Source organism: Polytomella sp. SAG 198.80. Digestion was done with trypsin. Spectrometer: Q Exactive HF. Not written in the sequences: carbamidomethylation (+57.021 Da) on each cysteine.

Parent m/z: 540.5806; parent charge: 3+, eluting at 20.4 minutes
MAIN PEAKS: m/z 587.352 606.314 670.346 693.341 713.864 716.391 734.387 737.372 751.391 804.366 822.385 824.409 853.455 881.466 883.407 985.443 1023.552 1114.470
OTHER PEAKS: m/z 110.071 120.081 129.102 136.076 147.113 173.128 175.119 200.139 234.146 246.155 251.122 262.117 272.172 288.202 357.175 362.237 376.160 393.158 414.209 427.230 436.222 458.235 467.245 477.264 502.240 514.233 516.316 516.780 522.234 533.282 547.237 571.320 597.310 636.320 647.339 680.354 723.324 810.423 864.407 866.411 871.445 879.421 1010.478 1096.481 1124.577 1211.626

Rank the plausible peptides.
MFNIEYESEDKSK - confident, 99%

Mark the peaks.
120.081 (imm F), 129.102 (y_1-H2O), 136.076 (imm Y), 147.113 (y_1), 234.146 (y_2), 251.122 (a_2), 357.175 (internal-NIE), 362.237 (y_3), 393.158 (b_3), 477.264 (y_4), 606.314 (y_5), 693.341 (y_6), 804.366 (y_7-H2O), 822.385 (y_7), 985.443 (y_8), 1096.481 (y_9-H2O), 1114.470 (y_9)

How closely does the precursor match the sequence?
Referenced to the computed m/z of 540.5801, the error is +0.9 ppm.

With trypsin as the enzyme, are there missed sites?
Missed sites: 1, after K11.